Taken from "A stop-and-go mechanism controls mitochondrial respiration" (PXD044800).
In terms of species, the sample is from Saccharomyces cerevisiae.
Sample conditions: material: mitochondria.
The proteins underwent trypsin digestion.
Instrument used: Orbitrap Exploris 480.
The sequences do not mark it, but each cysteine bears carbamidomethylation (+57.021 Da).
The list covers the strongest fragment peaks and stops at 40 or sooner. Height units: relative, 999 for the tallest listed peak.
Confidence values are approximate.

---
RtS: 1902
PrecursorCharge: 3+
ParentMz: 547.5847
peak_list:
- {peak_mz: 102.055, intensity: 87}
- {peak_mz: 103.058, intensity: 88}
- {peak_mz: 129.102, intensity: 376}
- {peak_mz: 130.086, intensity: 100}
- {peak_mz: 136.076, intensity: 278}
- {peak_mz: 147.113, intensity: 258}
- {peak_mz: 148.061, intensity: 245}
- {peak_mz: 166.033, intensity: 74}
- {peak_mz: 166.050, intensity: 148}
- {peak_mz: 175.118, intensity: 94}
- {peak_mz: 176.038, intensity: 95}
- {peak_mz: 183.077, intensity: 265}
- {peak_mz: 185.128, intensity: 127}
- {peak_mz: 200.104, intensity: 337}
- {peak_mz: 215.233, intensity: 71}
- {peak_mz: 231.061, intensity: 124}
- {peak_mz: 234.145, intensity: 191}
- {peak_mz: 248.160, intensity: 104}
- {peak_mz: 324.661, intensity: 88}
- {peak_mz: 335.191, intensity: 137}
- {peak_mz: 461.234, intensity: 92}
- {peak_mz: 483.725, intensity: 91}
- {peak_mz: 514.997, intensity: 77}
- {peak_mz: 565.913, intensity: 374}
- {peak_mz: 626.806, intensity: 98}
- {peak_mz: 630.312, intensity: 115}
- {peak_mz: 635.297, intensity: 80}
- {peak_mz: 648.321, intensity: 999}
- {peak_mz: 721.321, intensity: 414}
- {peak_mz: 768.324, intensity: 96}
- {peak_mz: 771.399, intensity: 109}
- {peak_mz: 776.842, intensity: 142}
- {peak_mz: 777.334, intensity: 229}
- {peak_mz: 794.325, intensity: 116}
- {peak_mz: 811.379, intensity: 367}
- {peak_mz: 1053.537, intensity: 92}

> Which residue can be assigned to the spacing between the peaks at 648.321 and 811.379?
The two peaks differ by 163.058; this matches tyrosine (Y), residue mass 163.063.

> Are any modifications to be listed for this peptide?
Negative.

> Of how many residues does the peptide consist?
Residues: 15.

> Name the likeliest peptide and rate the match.
AQGDDTNKYPSETSK
Posterior probability: 0.99
Could also be: nothing close

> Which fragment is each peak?
| m/z | ion |
|---|---|
| 102.055 | imm E |
| 129.102 | y1-H2O |
| 130.086 | y1-NH3 |
| 136.076 | imm Y |
| 147.113 | y1 |
| 183.077 | b2-NH3 |
| 200.104 | b2 |
| 231.061 | int. DD |
| 234.145 | y2 |
| 324.661 | y6++ |
| 335.191 | y3 |
| 461.234 | y8-H2O++ |
| 630.312 | y6-H2O |
| 635.297 | y11++ |
| 648.321 | y6 |
| 721.321 | y13++ |
| 776.842 | y14-NH3++ |
| 811.379 | y7 |
| 1053.537 | y9 |

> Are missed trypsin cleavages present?
n = 1; after K8.

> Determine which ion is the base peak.
The peak at m/z 648.321 is assigned to y6, which represents the last 6 residues (PSETSK), charge 1+.

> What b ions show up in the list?
b2.

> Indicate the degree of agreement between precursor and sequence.
m/z calculated: 547.5848. Resulting error: -0.2 ppm.